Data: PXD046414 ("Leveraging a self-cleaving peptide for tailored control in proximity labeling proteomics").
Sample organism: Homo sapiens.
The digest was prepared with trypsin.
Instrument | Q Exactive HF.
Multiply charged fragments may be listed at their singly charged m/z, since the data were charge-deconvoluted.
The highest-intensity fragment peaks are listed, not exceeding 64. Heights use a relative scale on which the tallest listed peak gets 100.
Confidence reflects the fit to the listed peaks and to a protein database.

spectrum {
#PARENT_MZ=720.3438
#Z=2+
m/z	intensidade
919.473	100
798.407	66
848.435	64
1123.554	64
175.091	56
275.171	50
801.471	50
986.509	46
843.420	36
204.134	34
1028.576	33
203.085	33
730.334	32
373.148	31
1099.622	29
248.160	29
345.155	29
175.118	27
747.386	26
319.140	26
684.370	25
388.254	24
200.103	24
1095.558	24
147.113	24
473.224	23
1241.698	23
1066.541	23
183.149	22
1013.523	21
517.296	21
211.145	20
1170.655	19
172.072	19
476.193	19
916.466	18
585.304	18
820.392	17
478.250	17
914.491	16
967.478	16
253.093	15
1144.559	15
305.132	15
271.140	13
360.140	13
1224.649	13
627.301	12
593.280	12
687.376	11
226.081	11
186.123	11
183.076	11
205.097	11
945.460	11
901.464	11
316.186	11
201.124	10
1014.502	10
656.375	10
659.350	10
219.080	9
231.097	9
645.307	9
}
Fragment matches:
mz,ion
147.113,y(1) +K
204.134,y(2) +G
275.171,y(3) +A
388.254,y(4) +L
517.296,y(5) +E
747.386,y(7) +TE
848.435,y(8) +T
919.473,y(9) +A
1066.541,y(10) +F
1123.554,y(11) +G
203.085,b(2) +MA
186.123,y(2)-H2O
901.464,y(9)-H2O
175.091,a(2)
319.140,int NGF
360.140,int TEE
473.224,int TEEL
Leading candidate: MANGFATTEELAGK - 99%
Calculated mass: 1438.6762 Da
Intensity explained: 39%
Bond coverage: 11 of 13
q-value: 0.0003
Source protein: Histone-lysine N-methyltransferase 2C (KMT2C, Q8NEZ4)
Organism: Homo sapiens
Neutral mass: 1438.673 Da
Order not fixed by the main ion series: M1-A2, T8-E9